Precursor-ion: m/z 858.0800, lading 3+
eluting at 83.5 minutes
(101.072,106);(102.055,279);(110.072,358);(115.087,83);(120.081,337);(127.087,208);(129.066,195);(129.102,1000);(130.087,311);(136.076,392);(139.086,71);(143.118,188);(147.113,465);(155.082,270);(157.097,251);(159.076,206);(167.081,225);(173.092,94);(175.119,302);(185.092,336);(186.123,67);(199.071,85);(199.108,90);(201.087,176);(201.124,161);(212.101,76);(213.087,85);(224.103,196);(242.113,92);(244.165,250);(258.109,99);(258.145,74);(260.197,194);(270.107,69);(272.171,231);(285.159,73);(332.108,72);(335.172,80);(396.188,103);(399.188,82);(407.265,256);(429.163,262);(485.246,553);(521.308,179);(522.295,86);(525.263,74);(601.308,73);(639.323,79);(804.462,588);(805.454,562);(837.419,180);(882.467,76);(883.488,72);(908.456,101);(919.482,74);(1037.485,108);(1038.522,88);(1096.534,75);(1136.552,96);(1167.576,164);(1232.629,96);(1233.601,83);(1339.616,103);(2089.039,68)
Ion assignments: 147.113 (y1), 260.197 (y2), 407.265 (y3), 521.308 (y4), 804.462 (y7), 919.482 (y8), 1232.629 (y11), 129.066 (b2), 258.109 (b3), 485.246 (b5), 639.323 (b7), 837.419 (b9), 908.456 (b10), 1339.616 (b15), 129.102 (y1-H2O), 130.087 (y1-NH3), 101.072 (a2), 224.103 (internal SGP-H2O), 242.113 (internal SGP), 332.108 (internal SED), 399.188 (internal PTAE), 429.163 (internal PSED), 102.055 (Imm-E), 120.081 (Imm-F)
Leading candidate: AGEARPGPTAESASGPSEDPSVNFLK at M+1, probability 45% / AGEARPGPTAESASGPSEDPSVN[Deamidated]FLK, probability 45%
Measured neutral mass: 2571.218 Da (M+1 peak)

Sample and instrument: Sample species: Homo sapiens. Experimental condition: strain: HUVEC (primary human umbilical vein endothelial cells); material: endothelial cells; extract: cytoplasmic protein fraction; treatment: untreated control; method: Q Exactive, data-dependent acquisition, label-free. Protein cleavage by trypsin. Peptide fragmentation: HCD.